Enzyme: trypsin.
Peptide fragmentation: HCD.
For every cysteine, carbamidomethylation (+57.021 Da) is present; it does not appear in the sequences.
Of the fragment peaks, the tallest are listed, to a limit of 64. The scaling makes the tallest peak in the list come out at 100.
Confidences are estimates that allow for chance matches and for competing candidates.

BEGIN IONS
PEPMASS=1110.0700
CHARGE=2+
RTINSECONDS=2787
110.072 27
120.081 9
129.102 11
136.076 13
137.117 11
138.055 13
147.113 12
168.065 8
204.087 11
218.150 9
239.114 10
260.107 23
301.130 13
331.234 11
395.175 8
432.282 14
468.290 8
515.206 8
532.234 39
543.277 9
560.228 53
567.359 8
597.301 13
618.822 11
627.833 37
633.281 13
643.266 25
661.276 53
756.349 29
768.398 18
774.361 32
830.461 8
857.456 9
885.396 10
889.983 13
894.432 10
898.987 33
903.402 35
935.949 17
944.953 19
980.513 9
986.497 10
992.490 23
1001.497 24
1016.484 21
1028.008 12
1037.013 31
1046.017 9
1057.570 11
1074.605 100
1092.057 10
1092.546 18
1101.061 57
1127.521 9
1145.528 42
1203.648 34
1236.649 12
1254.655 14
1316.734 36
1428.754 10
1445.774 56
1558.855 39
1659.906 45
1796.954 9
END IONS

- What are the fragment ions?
  y1 (147.113), y2 (218.150), y3 (331.234), y4 (432.282), y9 (1074.605), y10 (1203.648), y11 (1316.734), y12 (1445.774), y13 (1558.855), y14 (1659.906), y14 2+ (830.461), y15 (1796.954), y15 2+ (898.987), y16 2+ (980.513), b3 (260.107), b5 (560.228), b6 (661.276), b7 (774.361), b8 (903.402), b9 (1016.484), b10 (1145.528), b15 2+ (894.432), b16 2+ (944.953), b17 2+ (1001.497), b18 2+ (1037.013), y1-H2O (129.102), y9-NH3 (1057.570), y12-NH3 (1428.754), y15-H2O 2+ (889.983), b6-H2O (643.266), b7-H2O (756.349), b8-H2O (885.396), b10-H2O (1127.521), b16-H2O 2+ (935.949), b17-H2O 2+ (992.490), b18-H2O 2+ (1028.008), a5 (532.234), a6 (633.281), precursor-H2O 2+ (1101.061), int HT (239.114), int YH (301.130), H immonium (110.072), F immonium (120.081), Y immonium (136.076)

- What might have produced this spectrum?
    MGAYHTIELEPNRQFTLAK - 99%

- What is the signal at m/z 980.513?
  That's y16 2+ at m/z 980.513, in other words the last 16 residues (YHTIELEPNRQFTLAK), charge 2+.

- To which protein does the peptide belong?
  Protein pelota homolog (PELO, Q9BRX2), residues 96 to 114.

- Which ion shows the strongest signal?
  Ion: y9. m/z: 1074.605. Corresponds to the last 9 residues (PNRQFTLAK), charge 1+.